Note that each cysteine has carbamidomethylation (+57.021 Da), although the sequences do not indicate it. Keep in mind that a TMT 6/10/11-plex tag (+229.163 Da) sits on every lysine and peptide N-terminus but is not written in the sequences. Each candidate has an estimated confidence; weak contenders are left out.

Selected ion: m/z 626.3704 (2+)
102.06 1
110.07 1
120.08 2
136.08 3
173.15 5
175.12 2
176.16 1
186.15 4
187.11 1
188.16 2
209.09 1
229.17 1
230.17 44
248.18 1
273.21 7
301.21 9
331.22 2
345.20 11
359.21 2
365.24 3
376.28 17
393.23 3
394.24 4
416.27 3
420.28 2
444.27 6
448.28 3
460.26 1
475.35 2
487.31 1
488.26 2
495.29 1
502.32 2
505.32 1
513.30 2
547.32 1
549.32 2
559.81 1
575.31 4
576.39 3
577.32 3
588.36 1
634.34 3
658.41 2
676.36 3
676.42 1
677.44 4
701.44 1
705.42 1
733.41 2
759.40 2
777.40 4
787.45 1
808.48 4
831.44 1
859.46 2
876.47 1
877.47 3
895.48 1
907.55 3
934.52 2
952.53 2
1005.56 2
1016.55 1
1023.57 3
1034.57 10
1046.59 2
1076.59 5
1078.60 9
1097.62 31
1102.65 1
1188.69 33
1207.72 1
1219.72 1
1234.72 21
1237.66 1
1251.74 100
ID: DVMTTVK
Confidence: 99%
Other contenders: none in contention
Molecular formula: C49[13C]8H100N10[15N]2O16S | Error: -3.8 ppm | Explained intensity: 49% | Observed mass: 1250.726 Da | Stretches of unproven order: none
Identified fragments: y1 +K at 376.28; y2 +V at 475.35; y3 +T at 576.39; y4 +T at 677.44; y5 +M at 808.48; y6 +V at 907.55; b1 +D at 345.20; b2 +V at 444.27; b3 +M at 575.31; b4 +T at 676.36; b5 +T at 777.40; b6 +V at 876.47; b5-H2O at 759.40; a2 at 416.27; a3 at 547.32; precursor at 1251.74; tag ion at 230.17

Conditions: The biological source of the sample is Cupriavidus necator H16. The study examines how Cupriavidus necator H16 responds to nitrogen limitation, which induces PHA bioplastic production. Cells were grown 48 h in minimal gluconate medium with full or limited ammonium. They were compared by expression proteomics and by TMT-labelled thermal proteome profiling of intact cells across a heat gradient. Experimental condition: strain: H16; material: cells. Digestion protease: trypsin. Spectrometer: Q Exactive. Fragment m/z values are singly charged equivalents where a charge could be assigned, and as recorded otherwise.